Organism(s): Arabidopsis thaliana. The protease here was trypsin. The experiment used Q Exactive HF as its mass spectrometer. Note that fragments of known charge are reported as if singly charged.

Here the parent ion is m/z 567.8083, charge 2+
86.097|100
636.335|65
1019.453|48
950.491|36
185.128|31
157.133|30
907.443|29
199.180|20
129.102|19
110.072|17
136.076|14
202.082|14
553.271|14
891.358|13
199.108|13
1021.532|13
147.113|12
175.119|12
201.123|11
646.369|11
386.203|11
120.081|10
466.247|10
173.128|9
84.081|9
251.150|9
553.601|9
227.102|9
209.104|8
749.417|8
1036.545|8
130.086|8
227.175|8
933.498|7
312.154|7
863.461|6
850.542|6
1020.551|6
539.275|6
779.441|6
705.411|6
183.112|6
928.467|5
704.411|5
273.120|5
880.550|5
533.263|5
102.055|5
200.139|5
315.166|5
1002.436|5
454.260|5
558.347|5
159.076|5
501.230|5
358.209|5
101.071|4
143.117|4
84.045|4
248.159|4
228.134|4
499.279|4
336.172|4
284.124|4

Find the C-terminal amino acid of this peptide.
K (lysine).

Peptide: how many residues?
Its length is 11 residues.

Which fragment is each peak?
y_1 +K = 147.113, y_2 +T = 248.159, y_5 +SGF = 539.275, y_6 +P = 636.335, y_7 +L = 749.417, y_8 +N = 863.461, y_9 +S = 950.491, y_10 +A = 1021.532, b_2 +IA = 185.128, b_4 +SN = 386.203, y_1-H2O = 129.102, y_1-NH3 = 130.086, a_2 = 157.133, a_4 = 358.209, internal AS = 159.076, internal NL-CO = 200.139, internal SN = 202.082, internal NL = 228.134, internal ASN = 273.120, internal SNL = 315.166, immonium K-NH3 = 84.081, immonium L/I = 86.097, immonium F = 120.081

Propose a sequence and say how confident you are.
- IASNLPSGFTK, high

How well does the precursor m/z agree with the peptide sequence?
Computed m/z 567.8113, giving -5.3 ppm error.

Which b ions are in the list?
b2 and b4.